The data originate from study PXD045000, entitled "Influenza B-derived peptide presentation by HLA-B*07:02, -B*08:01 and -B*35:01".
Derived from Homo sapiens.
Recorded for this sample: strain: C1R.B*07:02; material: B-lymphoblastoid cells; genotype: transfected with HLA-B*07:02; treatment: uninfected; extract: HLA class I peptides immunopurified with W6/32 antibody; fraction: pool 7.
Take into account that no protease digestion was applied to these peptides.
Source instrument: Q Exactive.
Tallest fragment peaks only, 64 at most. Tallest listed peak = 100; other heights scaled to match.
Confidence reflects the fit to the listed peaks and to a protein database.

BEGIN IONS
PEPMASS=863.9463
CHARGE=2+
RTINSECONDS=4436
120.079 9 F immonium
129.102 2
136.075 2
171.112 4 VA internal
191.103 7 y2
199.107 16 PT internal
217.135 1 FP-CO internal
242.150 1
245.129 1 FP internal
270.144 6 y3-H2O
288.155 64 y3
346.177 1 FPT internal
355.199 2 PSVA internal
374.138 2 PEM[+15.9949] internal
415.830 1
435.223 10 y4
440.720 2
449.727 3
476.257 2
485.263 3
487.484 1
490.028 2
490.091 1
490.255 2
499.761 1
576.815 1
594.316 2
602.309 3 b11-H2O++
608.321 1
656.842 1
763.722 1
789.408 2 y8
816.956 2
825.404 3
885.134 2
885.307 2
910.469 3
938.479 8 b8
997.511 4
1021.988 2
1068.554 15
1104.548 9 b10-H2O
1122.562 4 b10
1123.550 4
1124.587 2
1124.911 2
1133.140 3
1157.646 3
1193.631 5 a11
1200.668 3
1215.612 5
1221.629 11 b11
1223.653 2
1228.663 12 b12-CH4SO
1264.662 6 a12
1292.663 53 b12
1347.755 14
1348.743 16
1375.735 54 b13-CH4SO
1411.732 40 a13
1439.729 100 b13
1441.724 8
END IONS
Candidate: [-17.0265]-QIPEM[+15.9949]ARLPSVAFPTA
Est. probability: 90%
Modifications: cyclisation to pyroglutamate on the N-terminus and oxidation on M5; Molecular formula: C78H123N19O23S; Error: +1.2 ppm; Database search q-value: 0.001; Taxon: Homo sapiens; Order not shown by the fragments: Q1-L8, P9-S10, T15-A16